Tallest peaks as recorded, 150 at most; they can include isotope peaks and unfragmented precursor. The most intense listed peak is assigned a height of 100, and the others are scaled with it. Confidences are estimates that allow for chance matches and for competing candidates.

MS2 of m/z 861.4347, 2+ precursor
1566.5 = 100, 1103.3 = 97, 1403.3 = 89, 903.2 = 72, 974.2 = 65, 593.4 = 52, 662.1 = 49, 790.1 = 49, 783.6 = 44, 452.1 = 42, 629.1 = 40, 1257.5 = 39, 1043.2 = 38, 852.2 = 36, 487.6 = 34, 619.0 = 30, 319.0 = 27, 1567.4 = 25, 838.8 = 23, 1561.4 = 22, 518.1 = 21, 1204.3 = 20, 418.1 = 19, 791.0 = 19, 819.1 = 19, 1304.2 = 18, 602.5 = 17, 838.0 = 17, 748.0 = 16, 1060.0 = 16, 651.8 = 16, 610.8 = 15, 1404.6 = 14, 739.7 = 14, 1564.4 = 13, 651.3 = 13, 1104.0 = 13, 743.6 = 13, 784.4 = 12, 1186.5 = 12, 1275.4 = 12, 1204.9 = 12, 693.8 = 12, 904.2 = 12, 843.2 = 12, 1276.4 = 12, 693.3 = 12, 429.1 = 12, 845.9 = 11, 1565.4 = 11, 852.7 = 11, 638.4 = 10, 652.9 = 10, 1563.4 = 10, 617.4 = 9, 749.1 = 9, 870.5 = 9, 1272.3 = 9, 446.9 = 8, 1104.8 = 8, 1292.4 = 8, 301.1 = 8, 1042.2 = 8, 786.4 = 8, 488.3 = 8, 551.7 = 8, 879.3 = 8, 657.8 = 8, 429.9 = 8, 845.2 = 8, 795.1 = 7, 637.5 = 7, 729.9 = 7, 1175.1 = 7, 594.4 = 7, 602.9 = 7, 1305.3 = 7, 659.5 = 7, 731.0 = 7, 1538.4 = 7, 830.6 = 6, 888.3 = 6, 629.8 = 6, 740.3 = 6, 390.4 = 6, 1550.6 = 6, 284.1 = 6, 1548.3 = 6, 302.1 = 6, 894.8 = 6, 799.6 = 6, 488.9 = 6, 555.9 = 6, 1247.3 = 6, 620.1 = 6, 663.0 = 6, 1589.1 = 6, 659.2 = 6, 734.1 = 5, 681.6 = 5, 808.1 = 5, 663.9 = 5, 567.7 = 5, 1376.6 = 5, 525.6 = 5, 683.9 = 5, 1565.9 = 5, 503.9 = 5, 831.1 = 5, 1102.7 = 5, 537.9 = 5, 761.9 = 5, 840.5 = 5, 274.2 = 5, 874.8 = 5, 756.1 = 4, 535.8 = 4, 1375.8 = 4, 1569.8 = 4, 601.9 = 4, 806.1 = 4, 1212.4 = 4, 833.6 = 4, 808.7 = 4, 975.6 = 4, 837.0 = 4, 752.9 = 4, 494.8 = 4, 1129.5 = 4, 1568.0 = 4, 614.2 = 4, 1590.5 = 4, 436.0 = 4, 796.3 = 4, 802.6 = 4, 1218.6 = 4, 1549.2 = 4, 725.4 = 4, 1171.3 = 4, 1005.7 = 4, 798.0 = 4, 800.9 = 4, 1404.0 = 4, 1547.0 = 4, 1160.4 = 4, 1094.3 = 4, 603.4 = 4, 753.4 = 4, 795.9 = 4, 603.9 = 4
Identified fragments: 319.0 is y2; 446.9 is y3; 518.1 is y4; 619.0 is y5; 748.0 is y6; 819.1 is y7; 1304.2 is y11; 418.1 is b1; 662.1 is b3; 790.1 is b4; 903.2 is b5; 974.2 is b6; 1103.3 is b7; 1204.3 is b8; 1275.4 is b9; 1403.3 is b10; 1566.5 is b11; 429.9 is y3-NH3; 601.9 is y5-NH3; 1043.2 is y9-NH3; 1257.5 is b9-H2O; 852.2 is parent-H2O++; 620.1 is y5 isotope; 663.0 is b3 isotope; 749.1 is y6 isotope; 791.0 is b4 isotope; 904.2 is b5 isotope; 1276.4 is b9 isotope; 1305.3 is y11 isotope; 1567.4 is b11 isotope
Best match: [TMTpro]-IEDQLAETAQYH
Chance of being right: 0.99
Not ruled out: none in contention
Intensity explained: 47% | Bonds covered: 10 of 11 | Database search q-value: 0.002 | Measured neutral mass: 1720.855 Da

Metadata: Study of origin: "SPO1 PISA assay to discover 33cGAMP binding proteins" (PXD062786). Organism of origin: Bacillus phage SPO1. Experimental condition: material: phage-infected cell lysate; extract: soluble protein after heat treatment (PISA); multiplexed conditions: buffer control, 3′3′-cGAMP 200 µM, 3′3′-cGG 200 µM; heat gradient 48–58 °C. The proteins underwent trypsin digestion. Fragmentation was carried out by CID, with Orbitrap Eclipse as the instrument. Low-resolution MS/MS; allow 0.5 m/z on fragment masses.